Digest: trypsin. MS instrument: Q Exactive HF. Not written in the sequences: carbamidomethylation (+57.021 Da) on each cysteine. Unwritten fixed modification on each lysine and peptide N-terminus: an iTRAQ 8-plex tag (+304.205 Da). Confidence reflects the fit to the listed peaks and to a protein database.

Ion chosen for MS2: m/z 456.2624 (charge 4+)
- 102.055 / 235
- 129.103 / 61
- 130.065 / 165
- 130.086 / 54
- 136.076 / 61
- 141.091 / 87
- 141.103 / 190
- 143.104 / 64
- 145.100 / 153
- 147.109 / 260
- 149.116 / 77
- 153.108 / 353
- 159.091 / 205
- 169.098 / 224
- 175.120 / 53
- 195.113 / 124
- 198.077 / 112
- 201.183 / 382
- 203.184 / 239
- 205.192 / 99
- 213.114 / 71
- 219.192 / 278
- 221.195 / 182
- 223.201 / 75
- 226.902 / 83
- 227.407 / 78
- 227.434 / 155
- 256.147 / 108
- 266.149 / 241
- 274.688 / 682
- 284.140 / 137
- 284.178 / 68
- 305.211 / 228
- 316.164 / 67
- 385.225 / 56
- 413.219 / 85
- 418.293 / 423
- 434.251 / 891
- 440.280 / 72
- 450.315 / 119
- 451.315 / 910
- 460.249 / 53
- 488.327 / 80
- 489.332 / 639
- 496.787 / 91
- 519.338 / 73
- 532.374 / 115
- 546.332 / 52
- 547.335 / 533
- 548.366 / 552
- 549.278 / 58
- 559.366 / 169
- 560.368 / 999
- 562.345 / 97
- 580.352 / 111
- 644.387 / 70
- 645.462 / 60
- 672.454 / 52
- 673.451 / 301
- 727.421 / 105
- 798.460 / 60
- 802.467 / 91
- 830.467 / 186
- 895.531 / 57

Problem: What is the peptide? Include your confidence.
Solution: ELPWPPAFEK 99%

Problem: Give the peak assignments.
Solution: 451.315 y1, 580.352 y2, 727.421 y3, 798.460 y4, 496.787 y6(2+), 434.251 b1, 547.335 b2, 644.387 b3, 830.467 b4, 562.345 y2-H2O, 519.338 a2, 802.467 a4, 266.149 int PPA, 316.164 int PAF, 549.278 int PWPPA, 102.055 imm(E), 159.091 imm(W), 305.211 whole tag

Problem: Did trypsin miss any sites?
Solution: None were missed.

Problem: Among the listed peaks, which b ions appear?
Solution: b1, b2, b3 and b4.

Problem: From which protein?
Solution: Dipeptidyl peptidase 3 (DPP3, A0A452DQI5), residues 375 to 384.

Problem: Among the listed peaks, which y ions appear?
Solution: y1, y2, y3, y4 and y6.